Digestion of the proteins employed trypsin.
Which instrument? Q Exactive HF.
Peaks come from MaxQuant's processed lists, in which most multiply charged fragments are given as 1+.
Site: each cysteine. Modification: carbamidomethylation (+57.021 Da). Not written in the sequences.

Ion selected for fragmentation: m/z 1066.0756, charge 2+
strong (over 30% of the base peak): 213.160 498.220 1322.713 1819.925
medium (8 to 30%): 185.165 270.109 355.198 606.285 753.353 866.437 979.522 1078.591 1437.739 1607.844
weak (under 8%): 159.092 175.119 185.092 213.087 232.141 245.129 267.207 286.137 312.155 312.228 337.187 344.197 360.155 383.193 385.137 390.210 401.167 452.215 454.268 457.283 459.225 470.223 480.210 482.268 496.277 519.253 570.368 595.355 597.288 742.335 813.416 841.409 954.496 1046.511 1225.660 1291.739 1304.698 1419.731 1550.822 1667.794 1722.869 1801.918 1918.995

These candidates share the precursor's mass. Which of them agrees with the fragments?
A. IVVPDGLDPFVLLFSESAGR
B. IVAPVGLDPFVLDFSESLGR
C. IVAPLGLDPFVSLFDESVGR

Option A, IVVPDGLDPFVLLFSESAGR.

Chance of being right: 0.99
Peak identities: [(175.12, "y1"), (185.09, "int PD-CO"), (185.17, "a2"), (213.09, "int PD"), (213.16, "b2"), (232.14, "y2"), (245.13, "int PF"), (270.11, "int PDG"), (312.16, "int VPD"), (312.23, "b3"), (344.20, "int PFV"), (360.16, "int DPF"), (383.19, "int PDGL"), (390.21, "y4"), (401.17, "int DGLD"), (457.28, "int PFVL"), (459.23, "int DPFV"), (498.22, "int PDGLD"), (519.25, "y5"), (570.37, "int PFVLL"), (606.29, "y6"), (753.35, "y7"), (866.44, "y8"), (979.52, "y9"), (1078.59, "y10"), (1225.66, "y11"), (1304.70, "y12-H2O"), (1322.71, "y12"), (1419.73, "y13-H2O"), (1437.74, "y13"), (1550.82, "y14"), (1607.84, "y15"), (1722.87, "y16"), (1801.92, "y17-H2O"), (1819.93, "y17"), (1919.00, "y18")]